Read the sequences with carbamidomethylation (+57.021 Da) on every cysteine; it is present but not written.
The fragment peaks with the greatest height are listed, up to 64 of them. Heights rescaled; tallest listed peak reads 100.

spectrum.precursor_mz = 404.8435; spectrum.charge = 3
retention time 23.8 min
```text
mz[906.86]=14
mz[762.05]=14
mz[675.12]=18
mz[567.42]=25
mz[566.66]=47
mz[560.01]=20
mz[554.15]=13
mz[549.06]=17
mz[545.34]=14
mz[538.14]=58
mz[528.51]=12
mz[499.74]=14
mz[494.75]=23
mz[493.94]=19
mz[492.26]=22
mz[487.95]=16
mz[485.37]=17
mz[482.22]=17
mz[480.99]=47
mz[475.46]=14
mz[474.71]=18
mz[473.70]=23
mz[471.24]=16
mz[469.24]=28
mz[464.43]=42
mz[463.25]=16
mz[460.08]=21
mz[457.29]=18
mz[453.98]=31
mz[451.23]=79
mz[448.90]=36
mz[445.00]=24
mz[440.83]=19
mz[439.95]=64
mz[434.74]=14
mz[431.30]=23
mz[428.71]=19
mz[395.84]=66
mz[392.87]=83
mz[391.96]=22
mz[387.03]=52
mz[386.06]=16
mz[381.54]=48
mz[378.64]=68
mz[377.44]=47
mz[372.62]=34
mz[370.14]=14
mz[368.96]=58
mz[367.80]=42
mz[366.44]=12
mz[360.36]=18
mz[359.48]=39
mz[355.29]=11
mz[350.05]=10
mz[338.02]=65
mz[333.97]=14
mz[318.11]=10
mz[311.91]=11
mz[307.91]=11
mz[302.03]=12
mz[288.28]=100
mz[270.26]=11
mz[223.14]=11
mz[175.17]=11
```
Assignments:
- y_1, 175.17
- y_2, 288.28
- b_5^2+, 338.02
- b_6^2+, 381.54
- y_3, 451.23
- b_7^2+, 463.25
- y_7^2+, 469.24
- y_4, 538.14
- b_4, 560.01
- b_5, 675.12
- b_6, 762.05
Likeliest peptide: DCHFDSYIR
Confidence: almost certain
Competing matches: none close
Modified residues: only the fixed ones
Theoretical neutral mass: 1211.5030 Da
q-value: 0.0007
Measured neutral mass: 1211.509 Da
Order not shown by the fragments: D1-C2, H3-F4

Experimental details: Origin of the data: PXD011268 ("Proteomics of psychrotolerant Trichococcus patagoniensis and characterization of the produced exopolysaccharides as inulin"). The sample under study is from Trichococcus patagoniensis. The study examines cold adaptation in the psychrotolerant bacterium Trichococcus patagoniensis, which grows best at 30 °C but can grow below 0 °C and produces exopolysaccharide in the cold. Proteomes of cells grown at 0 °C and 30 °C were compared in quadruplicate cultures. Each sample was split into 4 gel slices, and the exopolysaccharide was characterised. Experimental condition: strain: DSM 18806T; material: cells; treatment: growth at 0 °C; extract: French press lysate, in-gel tryptic digest; fraction: gel slice d. Protein cleavage by trypsin. MS2 spectra: CID, acquired on LTQ Orbitrap. Fragment m/z values are accurate only to about 0.5.